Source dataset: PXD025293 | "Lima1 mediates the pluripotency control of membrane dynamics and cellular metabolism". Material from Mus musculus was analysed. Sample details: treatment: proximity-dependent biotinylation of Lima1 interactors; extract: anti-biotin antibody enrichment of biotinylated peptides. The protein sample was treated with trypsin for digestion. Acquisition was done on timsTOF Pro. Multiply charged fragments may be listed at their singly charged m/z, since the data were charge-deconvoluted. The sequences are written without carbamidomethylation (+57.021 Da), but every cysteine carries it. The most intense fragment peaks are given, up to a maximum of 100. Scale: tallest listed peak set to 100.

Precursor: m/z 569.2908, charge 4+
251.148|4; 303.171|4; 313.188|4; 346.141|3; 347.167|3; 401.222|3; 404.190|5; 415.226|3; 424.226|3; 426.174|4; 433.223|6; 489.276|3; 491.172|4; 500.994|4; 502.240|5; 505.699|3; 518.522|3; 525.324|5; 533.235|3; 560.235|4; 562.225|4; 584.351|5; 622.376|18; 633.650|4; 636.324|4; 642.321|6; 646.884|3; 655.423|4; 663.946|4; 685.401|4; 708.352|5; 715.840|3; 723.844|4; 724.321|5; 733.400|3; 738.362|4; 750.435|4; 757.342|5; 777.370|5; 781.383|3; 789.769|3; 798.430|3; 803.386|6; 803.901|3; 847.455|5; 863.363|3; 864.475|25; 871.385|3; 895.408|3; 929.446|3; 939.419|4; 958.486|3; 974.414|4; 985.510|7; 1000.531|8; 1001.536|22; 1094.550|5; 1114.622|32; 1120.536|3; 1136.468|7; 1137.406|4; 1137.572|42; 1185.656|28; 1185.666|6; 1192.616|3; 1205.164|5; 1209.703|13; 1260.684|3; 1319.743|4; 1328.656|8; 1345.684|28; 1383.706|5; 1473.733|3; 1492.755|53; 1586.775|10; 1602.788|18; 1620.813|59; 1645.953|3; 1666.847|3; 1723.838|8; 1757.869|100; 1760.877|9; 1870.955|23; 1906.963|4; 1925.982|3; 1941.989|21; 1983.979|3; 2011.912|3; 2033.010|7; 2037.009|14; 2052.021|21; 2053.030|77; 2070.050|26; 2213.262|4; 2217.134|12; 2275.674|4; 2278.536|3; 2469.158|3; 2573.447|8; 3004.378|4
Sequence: GFQALHQFCALHNQPPRPR
Match confidence: near certain
Alternative assignments: n/a
Mods: only the fixed ones
Theoretical neutral mass: 2273.1389 Da
Error: -2.1 ppm
Cleavages seen: 15 of 18
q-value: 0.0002
Protein: Ubiquitin-like modifier-activating enzyme 1 (Uba1, Q02053)
Cleavage: one end was not made by the enzyme
Residues whose order the peaks leave open: P16-R19
Assigned peaks:
525.324 → y4
622.376 → y5
750.435 → y6
864.475 → y7
1001.536 → y8
1114.622 → y9
1185.656 → y10
1345.684 → y11
1492.755 → y12
1620.813 → y13
1757.869 → y14
1870.955 → y15
1941.989 → y16
2070.050 → y17
2217.134 → y18
404.190 → b4
847.455 → y7-17
424.226 → y7-17^2
1328.656 → y11-17
738.362 → y12-17^2
2053.030 → y17-17
636.324 → b6-18
1137.572 → parent^2
251.148 → internal LH
313.188 → internal QAL